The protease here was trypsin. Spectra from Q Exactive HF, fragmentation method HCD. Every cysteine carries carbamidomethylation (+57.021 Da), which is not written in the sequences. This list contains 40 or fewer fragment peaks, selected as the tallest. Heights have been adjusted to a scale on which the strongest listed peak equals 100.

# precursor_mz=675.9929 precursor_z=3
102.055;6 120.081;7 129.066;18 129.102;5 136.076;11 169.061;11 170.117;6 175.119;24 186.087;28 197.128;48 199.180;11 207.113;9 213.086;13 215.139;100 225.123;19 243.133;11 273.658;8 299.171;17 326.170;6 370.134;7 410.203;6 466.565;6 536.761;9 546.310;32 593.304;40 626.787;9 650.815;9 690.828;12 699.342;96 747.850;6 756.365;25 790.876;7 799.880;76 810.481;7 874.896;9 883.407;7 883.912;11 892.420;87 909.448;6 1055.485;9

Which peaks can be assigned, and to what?
y_1 175.119, y_5 546.310, y_5++ 273.658, y_8 909.448, y_9++ 536.761, y_10++ 593.304, y_11++ 650.815, y_12++ 699.342, y_13++ 756.365, y_14++ 799.880, y_16++ 892.420, b_2 243.133, y_9-NH3 1055.485, y_12-NH3++ 690.828, y_13-NH3++ 747.850, y_14-H2O++ 790.876, y_16-H2O++ 883.407, y_16-NH3++ 883.912, b_2-H2O 225.123, b_4-H2O 410.203, a_1 102.055, a_2 215.139, internal-AG 129.066, internal-GQ 186.087, internal-PD 213.086, internal-IGQ 299.171, internal-PDI 326.170, immonium F 120.081, immonium Y 136.076

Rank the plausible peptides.
* EIGQSNPDIYFTDSAGRR | 0.99